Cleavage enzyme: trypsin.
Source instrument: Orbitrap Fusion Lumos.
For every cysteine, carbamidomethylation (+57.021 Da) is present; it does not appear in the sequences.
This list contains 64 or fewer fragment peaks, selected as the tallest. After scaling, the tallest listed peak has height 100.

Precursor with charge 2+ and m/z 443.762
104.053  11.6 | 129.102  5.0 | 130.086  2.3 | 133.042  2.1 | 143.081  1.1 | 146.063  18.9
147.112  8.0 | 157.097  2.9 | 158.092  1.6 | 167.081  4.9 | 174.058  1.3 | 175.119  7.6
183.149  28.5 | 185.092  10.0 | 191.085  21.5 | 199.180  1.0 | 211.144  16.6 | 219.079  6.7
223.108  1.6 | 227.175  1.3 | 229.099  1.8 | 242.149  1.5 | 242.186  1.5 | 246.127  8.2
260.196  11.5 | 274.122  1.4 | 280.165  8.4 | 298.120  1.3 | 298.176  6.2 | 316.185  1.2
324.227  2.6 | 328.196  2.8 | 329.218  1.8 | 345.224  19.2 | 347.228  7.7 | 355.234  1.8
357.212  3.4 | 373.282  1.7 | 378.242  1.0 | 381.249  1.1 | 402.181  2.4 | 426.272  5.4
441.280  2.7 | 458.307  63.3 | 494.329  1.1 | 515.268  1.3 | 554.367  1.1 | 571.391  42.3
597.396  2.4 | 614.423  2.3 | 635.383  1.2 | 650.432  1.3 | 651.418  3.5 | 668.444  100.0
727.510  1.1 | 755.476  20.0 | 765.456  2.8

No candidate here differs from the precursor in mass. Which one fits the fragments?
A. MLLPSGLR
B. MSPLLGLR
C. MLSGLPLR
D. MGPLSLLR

Best fit: B
Totals of matched b and y ions: 4 for A, 8 for B, 3 for C and 3 for D.

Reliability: confident
Peak identities: Imm-M (104.05), int. SP-CO (157.10), y_1-NH3 (158.09), int. SP-H2O (167.08), y_1 (175.12), int. PL-CO (183.15), int. SP (185.09), a_2 (191.09), int. LL-CO (199.18), int. PL (211.14), b_2 (219.08), int. LL (227.18), int. SPL-H2O (280.17), b_3-H2O (298.12), int. SPL (298.18), int. PLL (324.23), y_3-NH3 (328.20), y_3 (345.22), y_7(2+) (378.24), int. PLLG (381.25), y_4-NH3 (441.28), y_4 (458.31), int. PLLGL (494.33), y_5-NH3 (554.37), y_5 (571.39), y_6-NH3 (651.42), y_6 (668.44), y_7 (755.48)